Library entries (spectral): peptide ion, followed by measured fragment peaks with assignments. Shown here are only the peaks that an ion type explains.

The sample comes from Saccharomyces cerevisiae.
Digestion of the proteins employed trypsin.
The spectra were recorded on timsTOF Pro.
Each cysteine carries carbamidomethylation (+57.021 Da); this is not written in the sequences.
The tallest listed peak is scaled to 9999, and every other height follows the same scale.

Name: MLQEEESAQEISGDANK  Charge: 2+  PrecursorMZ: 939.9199
peak_mz 258.11 y 267 ann int. QE
peak_mz 373.19 y 883 ann b3+
peak_mz 416.17 y 222 ann int. ESAQ
peak_mz 417.16 y 206 ann int. EESA
peak_mz 429.20 y 251 ann y4-H2O+
peak_mz 502.22 y 1439 ann b4+
peak_mz 504.24 y 1256 ann y5+
peak_mz 574.25 y 302 ann y6-NH3+
peak_mz 591.28 y 2058 ann y6+
peak_mz 613.26 y 311 ann b5-H2O+
peak_mz 631.27 y 1214 ann b5+
peak_mz 704.36 y 1288 ann y7+
peak_mz 760.32 y 549 ann b6+
peak_mz 808.85 y 472 ann y15-H2O++
peak_mz 815.39 y 283 ann y8-H2O+
peak_mz 829.33 y 273 ann b7-H2O+
peak_mz 833.40 y 793 ann y8+
peak_mz 918.39 y 238 ann b8+
peak_mz 931.40 y 1522 ann parent-NH3++
peak_mz 961.45 y 453 ann y9+
peak_mz 1032.50 y 295 ann y10+
peak_mz 1119.51 y 289 ann y11+
peak_mz 1248.57 y 937 ann y12+
peak_mz 1634.71 y 2590 ann y15+
peak_mz 1878.84 y 9999 ann parent+
Probability: 99%

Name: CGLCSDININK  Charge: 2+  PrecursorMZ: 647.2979
peak_mz 218.06 y 612 ann b2+
peak_mz 261.15 y 500 ann y2+
peak_mz 303.15 y 333 ann a3+
peak_mz 331.14 y 1411 ann b3+
peak_mz 374.24 y 568 ann y3+
peak_mz 463.17 y 543 ann a4+
peak_mz 471.25 y 265 ann y4-NH3+
peak_mz 482.24 y 126 ann y8++
peak_mz 488.28 y 960 ann y4+
peak_mz 491.17 y 186 ann b4+
peak_mz 530.26 y 227 ann y9-NH3++
peak_mz 560.20 y 128 ann b5-H2O+
peak_mz 601.36 y 792 ann y5+
peak_mz 693.23 y 684 ann b6+
peak_mz 716.39 y 901 ann y6+
peak_mz 803.42 y 1774 ann y7+
peak_mz 806.31 y 391 ann b7+
peak_mz 920.36 y 205 ann b8+
peak_mz 963.45 y 1671 ann y8+
peak_mz 1033.44 y 130 ann b9+
peak_mz 1034.45 y 160 ann b9+ M+1
peak_mz 1293.59 y 9999 ann parent+
Probability: 99%